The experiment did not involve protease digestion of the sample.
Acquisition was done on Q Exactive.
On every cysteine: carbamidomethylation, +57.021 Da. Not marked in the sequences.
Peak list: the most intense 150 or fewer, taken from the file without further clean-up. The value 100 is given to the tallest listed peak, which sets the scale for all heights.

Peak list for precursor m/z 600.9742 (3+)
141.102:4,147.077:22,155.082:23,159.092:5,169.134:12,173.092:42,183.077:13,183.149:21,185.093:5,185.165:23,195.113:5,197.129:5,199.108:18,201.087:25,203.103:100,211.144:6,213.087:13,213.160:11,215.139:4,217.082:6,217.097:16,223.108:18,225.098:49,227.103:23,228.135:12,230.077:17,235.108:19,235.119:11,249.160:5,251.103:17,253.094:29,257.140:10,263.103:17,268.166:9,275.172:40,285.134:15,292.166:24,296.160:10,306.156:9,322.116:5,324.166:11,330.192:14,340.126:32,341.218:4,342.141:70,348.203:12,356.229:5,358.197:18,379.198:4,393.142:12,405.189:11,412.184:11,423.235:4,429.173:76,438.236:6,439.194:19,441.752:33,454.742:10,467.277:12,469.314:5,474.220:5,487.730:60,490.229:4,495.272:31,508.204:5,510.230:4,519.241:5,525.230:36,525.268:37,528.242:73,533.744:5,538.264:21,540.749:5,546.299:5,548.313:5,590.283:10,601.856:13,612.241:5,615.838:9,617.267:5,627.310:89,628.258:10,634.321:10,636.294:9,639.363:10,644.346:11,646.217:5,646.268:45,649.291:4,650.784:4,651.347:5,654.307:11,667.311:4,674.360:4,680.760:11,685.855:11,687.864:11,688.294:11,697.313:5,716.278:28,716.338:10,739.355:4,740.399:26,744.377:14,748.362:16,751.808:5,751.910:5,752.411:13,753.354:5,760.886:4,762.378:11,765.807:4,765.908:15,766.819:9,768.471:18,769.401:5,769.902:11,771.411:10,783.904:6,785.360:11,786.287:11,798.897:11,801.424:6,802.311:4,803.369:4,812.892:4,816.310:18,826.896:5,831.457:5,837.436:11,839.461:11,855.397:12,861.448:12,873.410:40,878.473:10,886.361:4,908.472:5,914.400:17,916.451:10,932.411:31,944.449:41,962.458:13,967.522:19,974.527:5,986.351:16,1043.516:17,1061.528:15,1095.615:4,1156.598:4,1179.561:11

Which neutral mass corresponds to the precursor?
The neutral mass is 1799.901 Da, from (m/z − 1.00728) × 3.

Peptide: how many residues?
Number of residues: 17.

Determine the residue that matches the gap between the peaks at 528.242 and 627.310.
The spacing comes out at 99.068. That corresponds to valine (V), residue mass 99.068.

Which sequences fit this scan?
EAINDYKGAVIVVSHDA (secure)

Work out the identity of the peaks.
* 173.092 = a2
* 183.077 = b2-H2O
* 201.087 = b2
* 228.135 = int. GAV
* 296.160 = b3-H2O
* 306.156 = int. VSH-H2O
* 322.116 = int. SHD-H2O
* 324.166 = int. VSH
* 340.126 = int. SHD
* 341.218 = int. GAVI
* 342.141 = y3
* 356.229 = int. KGAV
* 393.142 = int. NDY
* 423.235 = int. VVSH
* 429.173 = y4
* 439.194 = int. VSHD
* 510.230 = y5-H2O
* 525.230 = b5-H2O
* 528.242 = y5
* 548.313 = y11^2
* 627.310 = y6
* 688.294 = b6-H2O
* 740.399 = y7
* 744.377 = y14^2
* 839.461 = y8
* 873.410 = b8-H2O
* 944.449 = b9-H2O
* 962.458 = b9
* 967.522 = y10
* 1043.516 = b10-H2O
* 1061.528 = b10
* 1095.615 = y11
* 1156.598 = b11-H2O

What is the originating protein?
ATP-binding cassette sub-family F member 1 (Abcf1, Q6P542, Mus musculus), residues 775 to 791.